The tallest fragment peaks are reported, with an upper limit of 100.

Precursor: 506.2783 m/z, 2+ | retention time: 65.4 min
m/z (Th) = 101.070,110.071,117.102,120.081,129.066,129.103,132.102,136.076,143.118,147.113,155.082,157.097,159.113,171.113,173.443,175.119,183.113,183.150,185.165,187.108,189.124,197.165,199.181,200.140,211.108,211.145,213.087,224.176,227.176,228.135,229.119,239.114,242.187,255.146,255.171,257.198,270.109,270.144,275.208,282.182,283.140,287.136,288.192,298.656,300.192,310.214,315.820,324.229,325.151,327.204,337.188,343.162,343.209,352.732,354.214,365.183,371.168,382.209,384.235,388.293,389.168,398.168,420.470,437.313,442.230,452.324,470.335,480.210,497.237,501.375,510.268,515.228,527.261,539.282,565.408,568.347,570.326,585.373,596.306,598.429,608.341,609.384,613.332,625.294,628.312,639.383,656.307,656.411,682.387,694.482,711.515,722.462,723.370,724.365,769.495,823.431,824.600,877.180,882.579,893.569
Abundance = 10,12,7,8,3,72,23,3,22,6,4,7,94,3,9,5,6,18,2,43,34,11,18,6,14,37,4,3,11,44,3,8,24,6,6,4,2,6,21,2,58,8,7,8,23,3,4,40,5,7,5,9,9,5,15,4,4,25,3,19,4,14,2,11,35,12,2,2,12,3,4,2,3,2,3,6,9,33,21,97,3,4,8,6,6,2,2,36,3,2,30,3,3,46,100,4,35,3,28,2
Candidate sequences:
1. VQVDPGQVGL: 99%
Intensity explained: 18% | Cleavages seen: 8 of 9 | Protein match: Fanconi-associated nuclease 1 (FAN1, Q9Y2M0) | Location: 70-79 | Taxon: Homo sapiens | Neutral mass: 1010.542 Da
Interpreted peaks: 132.102 y_1 | 189.124 y_2 | 288.192 y_3 | 570.326 y_6 | 228.135 b_2 | 327.204 b_3 | 442.230 b_4 | 539.282 b_5 | 596.306 b_6 | 724.365 b_7 | 823.431 b_8 | 171.113 y_2-H2O | 211.108 b_2-NH3 | 200.140 a_2 | 101.070 imm Q
Looks chimeric with: KIIAPLVTR, 2+, precursor 505.84. Ions: 175.119 y_1 | 242.187 b_2 | 585.373 y_5 | 656.411 y_6 | 769.495 y_7 | 882.579 y_8

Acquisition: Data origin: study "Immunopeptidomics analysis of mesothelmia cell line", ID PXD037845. The sample derives from Homo sapiens. The analysis was done without digesting the sample with a protease. Tandem mass spectra were obtained on Orbitrap Fusion.